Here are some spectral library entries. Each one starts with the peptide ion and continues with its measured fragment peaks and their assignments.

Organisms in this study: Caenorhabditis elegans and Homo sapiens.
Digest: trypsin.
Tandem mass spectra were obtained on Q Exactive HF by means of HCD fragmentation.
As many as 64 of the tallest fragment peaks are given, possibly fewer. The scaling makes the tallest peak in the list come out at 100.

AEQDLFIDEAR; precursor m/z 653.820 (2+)
101.071 42 imm. Q
102.055 26 imm. E
110.072 21
119.082 12
120.081 44 imm. F
129.066 9
129.103 29
130.087 17
133.043 49
136.076 23
142.123 14
147.113 25
155.082 17
157.061 12
158.092 12 y1-NH3
169.134 10
173.092 52 a2
173.128 16
175.119 55 y1
187.108 52
187.144 43
197.128 12
201.087 42 b2
201.122 17
204.135 20
215.139 31
220.075 12
226.082 10
227.067 10
230.058 9
240.098 17
244.093 35
246.156 36 y2
248.070 19
258.109 11
262.087 11
315.166 10
331.106 11
334.176 12
340.154 9
343.143 13
353.183 11
355.122 11
357.160 14
375.201 36 y3
376.190 8 int DLF
444.175 15 b4
447.261 10
460.288 44
490.226 34 y4
544.771 14 y9-H2O(2+)
575.316 28
603.311 46 y5
674.386 15
731.407 100
746.365 9
750.379 63 y6
844.490 34
863.466 31 y7
931.525 44
978.491 37 y8
1089.521 11 y9-NH3
1091.552 31
1106.550 14 y9
Match probability: 99%

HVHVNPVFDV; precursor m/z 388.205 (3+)
84.045 7
84.081 13
86.091 4
86.097 62
87.056 4 imm. N
87.079 6
88.040 15 imm. D
102.055 20
110.072 14 imm. H
115.087 5
116.070 6
118.087 32 y1
120.081 47 imm. F
129.102 12
130.086 8
136.076 6
147.113 12
158.092 8
159.100 4
169.134 24
175.119 44
183.113 7
183.149 7
187.108 12
187.144 4
197.128 8
201.123 100
202.106 6
204.135 5
210.063 4
210.123 4
211.144 6
215.139 6
217.134 4
218.121 5
229.118 89
233.111 5 y2
237.135 9 b2
244.165 7
245.129 5
252.482 4
271.646 4
280.158 4
294.156 62 b5(2+)
342.682 46 b6(2+)
351.178 6 int HVN
356.182 9 b3-H2O
364.157 4
374.189 6 b3
378.217 9
417.224 10
418.211 7
419.241 20
433.218 22
435.234 33
478.240 7
528.295 9
529.287 6
546.304 27
548.320 29
587.306 34 b5
659.350 5
675.344 16
677.361 16
Match probability: 98%

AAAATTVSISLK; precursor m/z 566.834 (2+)
84.045 13
84.081 28 imm. K-NH3
86.097 97 imm. L/I
87.056 7
101.072 13
102.055 12
110.072 26
115.087 60 a2
120.081 28
129.102 43 y1-H2O
130.087 22 y1-NH3
136.076 53
141.102 13
143.082 100 b2
143.118 12
146.045 6
147.113 43 y1
155.082 8 int AT-H2O
157.133 9
159.092 13
159.113 8 int VS-CO
169.097 28 int VS-H2O
171.113 8
173.092 14 int AT
173.129 16 int TV-CO
175.120 21
181.097 9
183.113 7 int TV-H2O
183.150 9
185.092 13
185.129 8
187.108 12 int VS
187.145 7
197.129 7
199.181 10
201.123 23 int TV
209.091 9
212.103 6
214.119 65 b3
223.108 45
226.119 10 int AAT-H2O
226.155 7
229.119 7
240.134 7
244.130 18 int AAT
251.102 9
257.161 11
258.144 9
260.197 10 y2
270.145 10
323.208 7
327.166 6
347.229 21 y3
406.748 6
451.276 11 y9-H2O(2+)
460.315 7 y4
547.346 24 y5
553.291 6
646.413 15 y6
718.416 7
747.466 17 y7
848.509 26 y8
919.553 15 y9
990.594 9 y10
Match probability: 99%

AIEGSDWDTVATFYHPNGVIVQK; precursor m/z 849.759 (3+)
175.119 23
185.129 96 b2
201.124 19
215.140 13
219.150 11
228.134 16
240.134 12
243.134 12
256.092 15
257.161 30 y2-H2O
258.145 51 y2-NH3
261.160 12
275.172 29 y2
284.128 12
285.120 17
298.139 12
302.114 24
303.178 18
314.171 13 b3
341.145 20
368.193 14 int PNGV
369.216 37
371.122 22
374.241 35 y3
379.199 15
389.130 20 int EGSD
397.209 50
403.158 13
487.328 16 y4
529.202 15
544.279 18
556.324 16
557.200 13
618.330 12
670.371 11
671.387 13
737.399 20 y13(2+)
769.461 18
837.468 22
854.511 100 y8
894.972 14 y16(2+)
912.490 16
917.420 15
920.419 17
920.917 21
947.485 18
952.417 13
952.914 20
970.457 13
987.472 13
990.537 27
991.566 33 y9
1018.501 19
1068.609 31
1094.549 20
1100.553 13
1154.632 21 y10
1199.618 14
1296.733 13
1297.731 19
1301.705 21 y11
1302.653 12
1402.751 26 y12
1473.790 42 y13
Match probability: 99%